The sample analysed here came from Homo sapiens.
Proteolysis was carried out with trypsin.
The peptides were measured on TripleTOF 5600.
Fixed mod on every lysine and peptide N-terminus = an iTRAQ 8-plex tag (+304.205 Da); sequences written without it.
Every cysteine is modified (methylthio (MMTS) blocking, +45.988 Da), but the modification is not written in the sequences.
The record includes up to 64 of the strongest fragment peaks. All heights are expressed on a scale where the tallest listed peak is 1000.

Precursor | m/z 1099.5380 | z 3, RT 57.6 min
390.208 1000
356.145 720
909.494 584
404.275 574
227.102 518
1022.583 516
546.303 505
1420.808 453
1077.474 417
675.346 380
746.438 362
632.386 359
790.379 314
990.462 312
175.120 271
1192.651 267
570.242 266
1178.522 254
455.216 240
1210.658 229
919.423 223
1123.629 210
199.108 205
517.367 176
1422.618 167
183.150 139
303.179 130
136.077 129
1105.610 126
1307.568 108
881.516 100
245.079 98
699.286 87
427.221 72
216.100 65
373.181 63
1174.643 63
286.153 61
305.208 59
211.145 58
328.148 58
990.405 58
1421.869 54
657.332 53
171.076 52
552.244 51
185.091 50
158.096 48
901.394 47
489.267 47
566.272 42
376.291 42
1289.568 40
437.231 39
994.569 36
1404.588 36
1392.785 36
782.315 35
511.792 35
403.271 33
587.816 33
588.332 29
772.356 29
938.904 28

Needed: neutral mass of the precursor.
3295.592 Da [(m/z − 1.00728) × 3].

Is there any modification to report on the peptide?
None.

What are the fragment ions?
175.120 (y1 +R), 303.179 (y2 +Q), 390.208 (y3 +S), 546.303 (y5 +GV), 675.346 (y6 +E), 790.379 (y7 +D), 919.423 (y8 +E), 990.462 (y9 +A), 1077.474 (y10 +S), 1178.522 (y11 +T), 1307.568 (y12 +E), 1422.618 (y13 +D), 938.904 (y17²⁺), 404.275 (b1 +V), 517.367 (b2 +L), 632.386 (b3 +D), 746.438 (b4 +N), 909.494 (b5 +Y), 1022.583 (b6 +L), 1123.629 (b7 +T), 1210.658 (b8 +S), 1420.808 (b10 +PL), 286.153 (y2-NH3), 373.181 (y3-NH3), 657.332 (y6-H2O), 772.356 (y7-H2O), 901.394 (y8-H2O), 1289.568 (y12-H2O), 1404.588 (y13-H2O), 1105.610 (b7-H2O), 1192.651 (b8-H2O), 376.291 (a1), 183.150 (int(PL-CO)), 185.091 (int(SP)), 199.108 (int(PE-CO)), 211.145 (int(PL)), 216.100 (int(SQ)), 227.102 (int(PE)), 245.079 (int(DE)), 356.145 (int(PEE)), 455.216 (int(PEEV)), 570.242 (int(PEEVD)), 699.286 (int(PEEVDE)), 136.077 (imm Y)

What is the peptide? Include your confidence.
{"VLDNYLTSPLPEEVDETSAEDEGVSQR": 0.99}